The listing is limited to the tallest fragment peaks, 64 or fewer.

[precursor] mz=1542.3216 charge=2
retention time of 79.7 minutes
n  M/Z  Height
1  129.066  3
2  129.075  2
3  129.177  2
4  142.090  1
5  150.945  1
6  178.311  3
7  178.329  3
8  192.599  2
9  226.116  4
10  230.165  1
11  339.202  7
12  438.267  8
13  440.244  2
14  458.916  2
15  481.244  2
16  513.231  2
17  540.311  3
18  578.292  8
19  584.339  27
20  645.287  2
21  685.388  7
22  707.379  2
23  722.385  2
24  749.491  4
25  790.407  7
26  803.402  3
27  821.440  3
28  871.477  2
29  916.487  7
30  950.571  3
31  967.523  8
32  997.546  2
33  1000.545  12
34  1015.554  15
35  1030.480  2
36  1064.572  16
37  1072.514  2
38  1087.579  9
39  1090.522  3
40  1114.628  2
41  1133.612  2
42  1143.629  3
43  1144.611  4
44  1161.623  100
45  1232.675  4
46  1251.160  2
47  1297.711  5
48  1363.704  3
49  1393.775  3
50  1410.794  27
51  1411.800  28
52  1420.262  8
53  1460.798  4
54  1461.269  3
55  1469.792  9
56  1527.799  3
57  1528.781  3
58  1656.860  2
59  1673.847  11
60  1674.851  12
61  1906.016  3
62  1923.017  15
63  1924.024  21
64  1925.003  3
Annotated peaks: 1161.62 = y12; 1411.80 = b13 isotope; 584.34 = y6; 1410.79 = b13; 1924.02 = b18 isotope; 1064.57 = y11; 1923.02 = b18; 1000.55 = b9; 1674.85 = y17 isotope; 1673.85 = y17; 1087.58 = b10; 967.52 = y10; 578.29 = int. PPPGQT; 438.27 = int. PQLV; 339.20 = int. PQL; 685.39 = y7; 790.41 = b7; 1297.71 = b12; 226.12 = int. PQ; 129.07 = y2-H2O; 1393.78 = b13-NH3; 645.29 = b6-NH3; 513.23 = int. PEQSA
Best candidate: LFAESNKPISPLLPEQSAPPPGQTPQLVGA, highly likely, 90%
Modified residues: none | Mass error: -1.7 ppm | Explained intensity: 72% | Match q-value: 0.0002 | Residues the ladder does not order: L1-K7, P8-I9, P11-L12, P14-A18, P21-Q23, P25-A30

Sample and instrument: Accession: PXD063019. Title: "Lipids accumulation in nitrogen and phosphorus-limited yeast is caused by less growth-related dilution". Species listed for the study: Yarrowia lipolytica and Rhodotorula toruloides. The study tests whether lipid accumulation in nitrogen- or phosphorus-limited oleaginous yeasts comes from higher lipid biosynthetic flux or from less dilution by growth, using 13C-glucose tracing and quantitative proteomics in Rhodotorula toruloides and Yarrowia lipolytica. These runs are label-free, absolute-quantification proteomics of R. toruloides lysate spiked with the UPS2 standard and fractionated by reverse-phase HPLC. Sample conditions: strain: IFO0880; material: cells; method: label-free data-dependent acquisition, Orbitrap Fusion Lumos. Peptides were produced with trypsin as the protease. Fragment ions were generated by HCD.